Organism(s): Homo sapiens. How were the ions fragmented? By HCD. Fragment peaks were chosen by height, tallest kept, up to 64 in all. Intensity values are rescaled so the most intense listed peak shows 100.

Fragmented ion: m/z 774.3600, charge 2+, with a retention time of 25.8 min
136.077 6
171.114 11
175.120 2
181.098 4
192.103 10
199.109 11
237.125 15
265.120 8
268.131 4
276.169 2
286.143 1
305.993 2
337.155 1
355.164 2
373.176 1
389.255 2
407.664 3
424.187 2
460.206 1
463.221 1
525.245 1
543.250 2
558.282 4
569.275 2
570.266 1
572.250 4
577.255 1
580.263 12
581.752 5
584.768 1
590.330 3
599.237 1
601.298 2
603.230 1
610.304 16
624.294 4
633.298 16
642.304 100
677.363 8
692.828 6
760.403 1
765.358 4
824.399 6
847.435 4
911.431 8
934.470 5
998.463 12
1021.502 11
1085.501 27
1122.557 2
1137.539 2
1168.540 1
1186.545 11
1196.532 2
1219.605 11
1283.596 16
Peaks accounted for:
mz,ion
175.120,y1
276.169,y2
389.255,y3
590.330,y5
677.363,y6
824.399,y7
911.431,y8
998.463,y9
1085.501,y10
543.250,y10++
1186.545,y11
1283.596,y12
642.304,y12++
692.828,y13++
265.120,b2
463.221,b4
760.403,y7-CH4SO
847.435,y8-CH4SO
934.470,y9-CH4SO
1021.502,y10-CH4SO
1168.540,y11-H2O
584.768,y11-H2O++
1219.605,y12-CH4SO
610.304,y12-CH4SO++
633.298,y12-H2O++
237.125,a2
765.358,parent-H2O++
171.114,int TP-CO
181.098,int TP-H2O
199.109,int TP
268.131,int PTS-H2O
286.143,int PTS
373.176,int PTSS
460.206,int PTSSS
136.077,imm(Y)
Hits:
1. YTPTSSSM[Oxidation]SSNLTR: 0.99
Modifications: oxidation on M8
Calculated monoisotopic mass: 1546.6933 Da
Mass error: +7.8 ppm
Explained intensity: 85%
Protein match: Protein phosphatase Slingshot homolog 1 (SSH1, Q8WYL5)
Measured neutral mass: 1546.705 Da